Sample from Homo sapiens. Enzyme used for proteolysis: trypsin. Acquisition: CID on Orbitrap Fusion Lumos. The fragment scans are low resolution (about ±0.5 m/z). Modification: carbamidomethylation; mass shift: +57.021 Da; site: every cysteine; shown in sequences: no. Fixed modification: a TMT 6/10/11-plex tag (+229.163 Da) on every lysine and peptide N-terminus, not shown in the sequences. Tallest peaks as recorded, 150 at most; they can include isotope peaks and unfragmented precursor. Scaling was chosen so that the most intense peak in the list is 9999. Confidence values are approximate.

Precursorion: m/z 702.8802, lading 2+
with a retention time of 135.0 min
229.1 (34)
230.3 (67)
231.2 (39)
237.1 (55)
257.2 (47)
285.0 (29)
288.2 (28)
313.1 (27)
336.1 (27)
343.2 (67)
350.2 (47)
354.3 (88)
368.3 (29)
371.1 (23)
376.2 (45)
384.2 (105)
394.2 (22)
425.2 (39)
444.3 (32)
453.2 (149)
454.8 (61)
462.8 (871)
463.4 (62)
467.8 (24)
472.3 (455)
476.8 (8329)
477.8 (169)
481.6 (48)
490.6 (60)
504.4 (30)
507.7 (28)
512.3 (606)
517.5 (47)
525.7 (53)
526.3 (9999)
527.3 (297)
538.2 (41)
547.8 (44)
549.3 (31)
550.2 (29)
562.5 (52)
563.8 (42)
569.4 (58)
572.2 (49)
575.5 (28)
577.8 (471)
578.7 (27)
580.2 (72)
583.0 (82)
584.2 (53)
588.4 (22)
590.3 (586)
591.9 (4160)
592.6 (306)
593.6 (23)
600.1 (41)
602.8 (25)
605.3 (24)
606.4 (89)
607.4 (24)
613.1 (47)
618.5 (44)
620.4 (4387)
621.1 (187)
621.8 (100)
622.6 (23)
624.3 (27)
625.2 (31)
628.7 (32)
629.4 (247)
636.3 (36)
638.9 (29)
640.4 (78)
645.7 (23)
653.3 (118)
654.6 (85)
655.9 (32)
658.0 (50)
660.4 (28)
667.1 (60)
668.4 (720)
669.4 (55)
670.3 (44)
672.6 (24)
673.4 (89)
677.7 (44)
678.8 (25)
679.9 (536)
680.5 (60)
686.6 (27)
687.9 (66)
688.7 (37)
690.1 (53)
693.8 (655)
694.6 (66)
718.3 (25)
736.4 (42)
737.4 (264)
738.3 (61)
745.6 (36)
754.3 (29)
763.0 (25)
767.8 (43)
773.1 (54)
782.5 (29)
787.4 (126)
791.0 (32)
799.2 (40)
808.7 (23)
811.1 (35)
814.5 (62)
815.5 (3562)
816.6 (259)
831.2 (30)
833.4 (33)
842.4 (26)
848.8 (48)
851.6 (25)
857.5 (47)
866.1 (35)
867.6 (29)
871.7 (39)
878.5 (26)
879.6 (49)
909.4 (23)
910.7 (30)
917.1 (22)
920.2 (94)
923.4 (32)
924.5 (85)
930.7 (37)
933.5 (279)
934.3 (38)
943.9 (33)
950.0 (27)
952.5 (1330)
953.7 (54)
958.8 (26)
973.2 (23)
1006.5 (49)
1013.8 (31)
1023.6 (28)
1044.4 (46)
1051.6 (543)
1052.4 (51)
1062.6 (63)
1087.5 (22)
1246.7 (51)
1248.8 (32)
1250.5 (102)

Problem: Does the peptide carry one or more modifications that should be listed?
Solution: No modifications to list.

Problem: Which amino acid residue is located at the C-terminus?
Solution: Phenylalanine (F)

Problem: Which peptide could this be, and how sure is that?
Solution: IEPVFHVMGF, probability 0.99

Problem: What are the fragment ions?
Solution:
472.3  b2
476.8  b6^2
526.3  b7^2
590.3  y5
591.9  b8^2
620.4  b9^2
668.4  b4
669.4  b4 13C
693.8  precursor-H2O^2
737.4  y6
738.3  y6 13C
815.5  b5
816.6  b5 13C
933.5  y8
934.3  y8 13C
952.5  b6
1051.6  b7
1052.4  b7 13C

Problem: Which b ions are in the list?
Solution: b2, b4, b5, b6, b7, b8 and b9.

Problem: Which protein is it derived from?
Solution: BOS complex subunit NOMO1 (NOMO1, Q15155), residues 320 to 329; the same sequence is also encoded elsewhere (other genes: 2).

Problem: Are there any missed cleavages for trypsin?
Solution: Zero.